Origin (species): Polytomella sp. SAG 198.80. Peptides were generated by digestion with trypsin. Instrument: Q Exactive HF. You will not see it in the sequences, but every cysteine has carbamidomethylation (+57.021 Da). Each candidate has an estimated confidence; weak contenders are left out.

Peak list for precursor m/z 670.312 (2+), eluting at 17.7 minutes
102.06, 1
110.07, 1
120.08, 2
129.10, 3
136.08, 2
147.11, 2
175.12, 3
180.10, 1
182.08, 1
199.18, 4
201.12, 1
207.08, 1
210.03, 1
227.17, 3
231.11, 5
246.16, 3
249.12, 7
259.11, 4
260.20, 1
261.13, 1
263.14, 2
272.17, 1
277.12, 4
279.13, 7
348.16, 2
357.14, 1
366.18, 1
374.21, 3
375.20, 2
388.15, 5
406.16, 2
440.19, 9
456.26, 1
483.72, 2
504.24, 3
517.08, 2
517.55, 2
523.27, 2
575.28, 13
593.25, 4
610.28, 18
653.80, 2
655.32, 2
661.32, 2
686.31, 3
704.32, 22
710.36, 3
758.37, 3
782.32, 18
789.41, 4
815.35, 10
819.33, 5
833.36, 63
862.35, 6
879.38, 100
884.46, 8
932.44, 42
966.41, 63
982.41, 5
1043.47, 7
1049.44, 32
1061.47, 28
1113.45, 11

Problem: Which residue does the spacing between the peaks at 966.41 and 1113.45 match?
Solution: A difference of 147.04 is observed; it matches methionine (M) with oxidation, residue mass 147.04.

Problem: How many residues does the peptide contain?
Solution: Peptide length = 11 residues.

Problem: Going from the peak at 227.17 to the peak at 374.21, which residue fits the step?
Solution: The step is 147.04; methionine (M) with oxidation has residue mass 147.04 and matches it.

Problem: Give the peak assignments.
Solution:
120.08 → imm(F)
175.12 → y1
199.18 → a2
227.17 → b2
261.13 → internal LM[Oxidation]
348.16 → internal LM[Oxidation]S
357.14 → internal SPGD
374.21 → b3
440.19 → y7^2
593.25 → y4-NH3
610.28 → y4
782.32 → y6
862.35 → y7-NH3
879.38 → y7
966.41 → y8
1049.44 → y9-CH4SO
1113.45 → y9

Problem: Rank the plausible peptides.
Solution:
1. LLM[Oxidation]SPGDQCFR - very strong

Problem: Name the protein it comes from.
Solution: 40S ribosomal protein S6 (PPAR00522_LOCUS1364, A0A7S0UK36, Polytomella parva), residues 75 to 85.

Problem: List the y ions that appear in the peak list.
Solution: y1, y4, y6, y7, y8 and y9.